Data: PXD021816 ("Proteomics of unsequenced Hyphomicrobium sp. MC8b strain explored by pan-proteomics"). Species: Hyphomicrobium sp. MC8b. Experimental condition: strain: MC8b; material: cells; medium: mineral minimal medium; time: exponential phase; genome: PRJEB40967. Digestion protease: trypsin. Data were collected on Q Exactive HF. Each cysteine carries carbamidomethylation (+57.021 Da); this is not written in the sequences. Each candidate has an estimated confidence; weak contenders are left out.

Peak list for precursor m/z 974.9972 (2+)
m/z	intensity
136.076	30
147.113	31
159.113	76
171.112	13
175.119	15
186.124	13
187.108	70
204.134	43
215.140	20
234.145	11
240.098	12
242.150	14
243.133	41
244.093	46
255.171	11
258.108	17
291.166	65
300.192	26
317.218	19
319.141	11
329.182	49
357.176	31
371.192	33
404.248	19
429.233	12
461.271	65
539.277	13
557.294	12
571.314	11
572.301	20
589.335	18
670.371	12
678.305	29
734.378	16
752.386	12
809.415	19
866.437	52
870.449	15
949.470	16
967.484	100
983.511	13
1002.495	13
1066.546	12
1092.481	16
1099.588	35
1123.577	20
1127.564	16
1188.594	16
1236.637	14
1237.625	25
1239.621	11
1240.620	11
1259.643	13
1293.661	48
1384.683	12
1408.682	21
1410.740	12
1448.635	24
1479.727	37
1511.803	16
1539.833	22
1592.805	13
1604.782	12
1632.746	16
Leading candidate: AGDIIADGPSTELGELALGK with a sodium ion in place of a proton (+21.982 Da); the site is not settled
Est. probability: 90%
Peak assignments: {"147.113": "y1", "204.134": "y2", "317.218": "y3", "1236.637": "y12", "1293.661": "y13", "1408.682": "y14", "1479.727": "y15", "1592.805": "y16", "244.093": "b3", "357.176": "b4", "1240.620": "b13", "1448.635": "b15", "1632.746": "b17", "186.124": "y2-H2O", "187.108": "y2-NH3", "300.192": "y3-NH3", "329.182": "a4", "1604.782": "a17", "242.150": "internal-ALG"}